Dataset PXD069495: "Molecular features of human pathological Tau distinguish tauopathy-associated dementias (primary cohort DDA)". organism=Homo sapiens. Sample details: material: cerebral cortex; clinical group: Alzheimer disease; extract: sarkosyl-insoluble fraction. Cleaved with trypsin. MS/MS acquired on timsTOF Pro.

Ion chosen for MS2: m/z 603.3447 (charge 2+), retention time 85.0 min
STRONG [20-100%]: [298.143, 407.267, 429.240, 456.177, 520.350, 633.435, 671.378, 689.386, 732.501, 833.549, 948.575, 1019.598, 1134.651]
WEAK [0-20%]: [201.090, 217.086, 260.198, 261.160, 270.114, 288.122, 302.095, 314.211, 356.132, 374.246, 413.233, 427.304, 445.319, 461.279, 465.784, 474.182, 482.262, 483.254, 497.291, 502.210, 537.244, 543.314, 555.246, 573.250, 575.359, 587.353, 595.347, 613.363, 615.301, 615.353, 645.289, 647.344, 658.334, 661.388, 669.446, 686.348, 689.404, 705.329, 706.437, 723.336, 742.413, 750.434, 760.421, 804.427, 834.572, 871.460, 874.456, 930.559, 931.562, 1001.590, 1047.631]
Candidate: ADADTVLLFLK
Assignment confidence: 99%
Other contenders: none
Mods: none
Chemical formula: C56H92N12O17
Calculated mass: 1204.6703 Da
Mass error: +3.7 ppm
Share of listed intensity explained: 62%
Annotation: 260.198: y2 | 407.267: y3 | 520.350: y4 | 633.435: y5 | 732.501: y6 | 833.549: y7 | 948.575: y8 | 1019.598: y9 | 1134.651: y10 | 474.182: b5 | 573.250: b6 | 686.348: b7 | 930.559: y8-18 | 931.562: y8-17 | 465.784: y8-18^2 | 1001.590: y9-18 | 456.177: b5-18 | 555.246: b6-18 | 261.160: int(LF) | 374.246: int(LLF)